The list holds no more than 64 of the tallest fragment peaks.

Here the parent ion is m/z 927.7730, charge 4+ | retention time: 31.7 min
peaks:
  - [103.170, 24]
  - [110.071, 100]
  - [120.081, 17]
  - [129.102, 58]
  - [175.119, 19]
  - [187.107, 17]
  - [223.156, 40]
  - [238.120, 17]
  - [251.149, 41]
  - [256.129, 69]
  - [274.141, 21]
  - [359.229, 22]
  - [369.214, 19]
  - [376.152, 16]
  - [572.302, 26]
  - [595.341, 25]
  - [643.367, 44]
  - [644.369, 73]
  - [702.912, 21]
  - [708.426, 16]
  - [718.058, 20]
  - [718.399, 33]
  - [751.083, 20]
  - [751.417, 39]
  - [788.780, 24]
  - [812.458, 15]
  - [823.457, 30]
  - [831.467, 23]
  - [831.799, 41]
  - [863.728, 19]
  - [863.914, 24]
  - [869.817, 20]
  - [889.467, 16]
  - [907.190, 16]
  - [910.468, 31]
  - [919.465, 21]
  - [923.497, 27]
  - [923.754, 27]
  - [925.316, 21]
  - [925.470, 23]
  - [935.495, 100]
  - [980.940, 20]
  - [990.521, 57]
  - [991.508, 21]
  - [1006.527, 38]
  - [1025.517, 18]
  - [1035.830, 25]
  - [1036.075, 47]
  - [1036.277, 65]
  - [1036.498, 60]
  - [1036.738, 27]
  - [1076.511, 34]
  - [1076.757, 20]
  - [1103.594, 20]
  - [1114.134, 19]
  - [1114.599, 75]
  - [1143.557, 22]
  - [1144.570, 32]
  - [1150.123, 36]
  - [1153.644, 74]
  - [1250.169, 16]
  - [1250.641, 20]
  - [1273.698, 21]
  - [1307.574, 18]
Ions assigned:
ion	m/z
y1	175.119
y7	889.467
y8	990.521
y9	1103.594
y11	1273.698
b2	251.149
b11++	702.912
b18+++	718.058
b19+++	751.083
b20+++	788.780
b21+++	812.458
b22+++	831.467
a2	223.156
precursor-NH3++++	923.497
imm H	110.071
b18+++ isotope	718.399
b19+++ isotope	751.417
b22+++ isotope	831.799
precursor-NH3++++ isotope	923.754
Putative peptide: HILYTHRIEKLPLVDEHGVLAGLITETDIQKR
Conf.: 90%
Formula: C167H275N47O48; Share of listed intensity explained: 29%; Backbone bonds with an ion: 11 of 31; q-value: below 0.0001; Organism: Akkermansia muciniphila; Residues whose order the peaks leave open: H1-I2, L3-L11, P12-G18, E26-K31

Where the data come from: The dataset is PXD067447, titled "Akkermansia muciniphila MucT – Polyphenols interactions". Species sampled: Akkermansia muciniphila ATCC BAA-835. Recorded for this sample: strain: MucT (ATCC BAA-835); material: cells; medium: basal medium; treatment: vehicle control; time: 21 h. Digestion protease: trypsin. The instrument in this experiment was Orbitrap Exploris 480; ions were fragmented by HCD.